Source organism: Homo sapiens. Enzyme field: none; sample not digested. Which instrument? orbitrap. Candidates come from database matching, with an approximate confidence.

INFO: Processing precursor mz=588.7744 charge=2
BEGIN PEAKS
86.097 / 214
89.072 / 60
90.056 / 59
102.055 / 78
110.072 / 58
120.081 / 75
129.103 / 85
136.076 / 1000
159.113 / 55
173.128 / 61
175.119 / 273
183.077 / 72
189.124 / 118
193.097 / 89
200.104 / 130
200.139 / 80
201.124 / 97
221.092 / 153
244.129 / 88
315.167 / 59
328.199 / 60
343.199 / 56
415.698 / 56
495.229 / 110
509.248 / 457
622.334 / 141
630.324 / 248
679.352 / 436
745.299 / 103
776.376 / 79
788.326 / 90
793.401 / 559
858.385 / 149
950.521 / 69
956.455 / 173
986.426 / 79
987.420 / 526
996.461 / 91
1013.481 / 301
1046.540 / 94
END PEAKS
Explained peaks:
175.119  y1 +R
509.248  y4 +GYN
622.334  y5 +L
679.352  y6 +G
793.401  y7 +N
956.455  y8 +Y
1013.481  y9 +G
221.092  b2 +YG
776.376  y7-17
996.461  y9-17
193.097  a2
86.097  immonium L/I
136.076  immonium Y
Likeliest peptide: YGYNGLGYNR
Confidence in the match: 0.99
Other contenders: none in contention
Calculated mass: 1175.5360 Da; Mass error: -1.5 ppm; Matched intensity: 58%; Bond coverage: 7 of 9; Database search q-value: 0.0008; Protein: Peroxisomal membrane protein PEX13 (PEX13, Q92968); Protein positions: 98-107; Taxon: Homo sapiens; Stretches of unproven order: G7-N9